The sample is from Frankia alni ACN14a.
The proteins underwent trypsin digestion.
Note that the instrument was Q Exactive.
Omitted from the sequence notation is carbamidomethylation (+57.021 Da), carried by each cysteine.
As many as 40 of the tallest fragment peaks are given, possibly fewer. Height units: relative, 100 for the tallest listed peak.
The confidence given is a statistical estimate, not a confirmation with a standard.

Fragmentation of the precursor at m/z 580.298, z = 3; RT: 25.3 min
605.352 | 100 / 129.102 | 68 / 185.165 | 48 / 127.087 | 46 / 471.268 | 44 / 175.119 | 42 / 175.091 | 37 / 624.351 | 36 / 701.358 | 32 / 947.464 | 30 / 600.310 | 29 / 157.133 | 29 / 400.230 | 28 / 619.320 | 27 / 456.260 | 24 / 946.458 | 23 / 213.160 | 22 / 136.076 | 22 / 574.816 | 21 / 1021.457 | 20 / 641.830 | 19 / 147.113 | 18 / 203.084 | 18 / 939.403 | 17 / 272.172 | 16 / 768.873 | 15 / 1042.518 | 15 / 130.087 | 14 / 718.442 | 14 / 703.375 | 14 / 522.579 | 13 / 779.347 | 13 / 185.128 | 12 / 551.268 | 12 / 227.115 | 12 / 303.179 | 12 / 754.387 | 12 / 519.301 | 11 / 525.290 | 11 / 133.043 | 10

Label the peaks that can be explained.
175.119	y1 +R
272.172	y2 +P
605.352	y5 +PVH
303.179	y5^2
718.442	y6 +L
456.260	b4
619.320	b5 +Y
779.347	b6 +C
1021.457	b8 +NQ
133.043	immonium C(cam)
136.076	immonium Y

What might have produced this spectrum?
* RAVEYCNQLPVHPR 99%